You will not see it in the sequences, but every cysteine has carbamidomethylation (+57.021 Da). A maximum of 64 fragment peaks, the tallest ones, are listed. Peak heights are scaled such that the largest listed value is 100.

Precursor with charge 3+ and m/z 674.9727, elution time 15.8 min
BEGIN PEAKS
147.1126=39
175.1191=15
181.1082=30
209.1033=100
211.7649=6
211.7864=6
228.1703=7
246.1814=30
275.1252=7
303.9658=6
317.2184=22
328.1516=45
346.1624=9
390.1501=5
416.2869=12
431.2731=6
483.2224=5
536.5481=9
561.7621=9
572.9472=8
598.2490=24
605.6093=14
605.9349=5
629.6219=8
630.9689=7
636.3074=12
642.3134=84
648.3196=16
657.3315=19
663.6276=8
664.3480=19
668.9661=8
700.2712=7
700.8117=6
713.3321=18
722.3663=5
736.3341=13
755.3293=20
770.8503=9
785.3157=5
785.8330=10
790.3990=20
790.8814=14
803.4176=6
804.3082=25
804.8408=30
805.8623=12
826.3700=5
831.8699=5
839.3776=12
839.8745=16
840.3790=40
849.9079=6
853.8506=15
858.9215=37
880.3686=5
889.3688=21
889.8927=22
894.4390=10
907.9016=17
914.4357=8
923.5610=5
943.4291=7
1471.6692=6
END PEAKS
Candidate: HAHHDLGRES(ph)EEEVAVK
Match probability: 0.90
Mods: phosphorylation on S10
Precursor error: +0.3 ppm
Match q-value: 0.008
Protein match: Histidine rich calcium binding protein (Hrc, G5E8J6)
Taxon: Mus musculus
Observed mass: 2021.896 Da
Residues the ladder does not order: L6-S10
Fragment assignments: {"147.1126": "y1", "181.1082": "a2", "209.1033": "b2", "228.1703": "y2-H2O", "246.1814": "y2", "275.1252": "int HH", "317.2184": "y3", "328.1516": "b3-H2O", "346.1624": "b3", "390.1501": "int HHD", "416.2869": "y4", "483.2224": "b4", "561.7621": "b10-H3PO4²⁺", "598.2490": "b5", "605.6093": "y15³⁺", "642.3134": "p-H3PO4³⁺", "664.3480": "y12-H3PO4²⁺", "668.9661": "p-H2O³⁺", "713.3321": "y12²⁺", "755.3293": "b13-H3PO4²⁺", "770.8503": "y13²⁺", "803.4176": "y7", "804.3082": "b13²⁺", "839.3776": "y14²⁺", "839.8745": "y14²⁺ M+1", "840.3790": "b15-H3PO4²⁺", "853.8506": "b14²⁺", "858.9215": "y15-H3PO4²⁺", "880.3686": "b15-H2O²⁺", "889.3688": "b15²⁺", "894.4390": "y16-H3PO4²⁺", "907.9016": "y15²⁺", "943.4291": "y16²⁺"}

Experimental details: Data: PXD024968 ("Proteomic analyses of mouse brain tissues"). The sample derives from Mus musculus. The study examines brain proteome changes in a creatine transporter (Slc6a8) knockout mouse model of creatine transporter deficiency and the effect of intranasal dodecyl creatine ester treatment. Label-free proteomics was done on cortex, hippocampus, cerebellum, brain stem and muscle from wild-type, vehicle-treated knockout and treated knockout mice (8 per group). This run set holds vehicle-treated knockout and wild-type mice. Digestion enzyme: trypsin. Mass spectrometer: Q Exactive HF. Fragmentation method: HCD.